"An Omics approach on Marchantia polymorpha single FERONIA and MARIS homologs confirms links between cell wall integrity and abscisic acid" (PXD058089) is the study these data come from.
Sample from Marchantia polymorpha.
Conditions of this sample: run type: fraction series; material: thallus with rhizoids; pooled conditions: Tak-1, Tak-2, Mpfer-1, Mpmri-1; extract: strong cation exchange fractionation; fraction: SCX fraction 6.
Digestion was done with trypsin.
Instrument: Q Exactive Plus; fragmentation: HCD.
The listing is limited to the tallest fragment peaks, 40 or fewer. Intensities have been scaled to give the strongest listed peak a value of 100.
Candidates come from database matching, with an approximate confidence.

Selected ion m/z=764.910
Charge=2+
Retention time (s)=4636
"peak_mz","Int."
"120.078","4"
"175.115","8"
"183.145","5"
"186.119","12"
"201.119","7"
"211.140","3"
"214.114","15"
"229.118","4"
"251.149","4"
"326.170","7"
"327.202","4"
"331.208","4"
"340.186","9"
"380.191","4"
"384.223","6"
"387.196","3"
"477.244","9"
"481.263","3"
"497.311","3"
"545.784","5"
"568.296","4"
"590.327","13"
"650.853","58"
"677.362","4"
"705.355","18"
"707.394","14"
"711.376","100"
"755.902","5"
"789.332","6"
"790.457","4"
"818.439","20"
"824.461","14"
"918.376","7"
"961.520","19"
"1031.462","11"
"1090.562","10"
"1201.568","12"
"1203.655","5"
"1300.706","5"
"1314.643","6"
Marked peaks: y3+ 331.208, y7+ 711.376, y8+ 824.461, y9+ 961.520, y9++ 481.263, y10+ 1090.562, y10++ 545.784, y11+ 1203.655, y12+ 1300.706, y12++ 650.853, y13++ 707.394, b2+ 229.118, b3+ 326.170, b5+ 568.296, b6+ 705.355, b7+ 818.439, a6+ 677.362, prec-H2O++ 755.902, int HI 251.149, int PIE 340.186, int IEH 380.191, int PIEH 477.244, int PIEHI 590.327
Candidates, best first:
- DLPIEHIPGPEGVR (very high)
Elemental formula: C68H109N19O21
Theoretical neutral mass: 1527.8045 Da
Explained intensity: 74%
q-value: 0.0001
Protein's organism: Marchantia polymorpha
Order taken from the database: P8-E11, G12-R14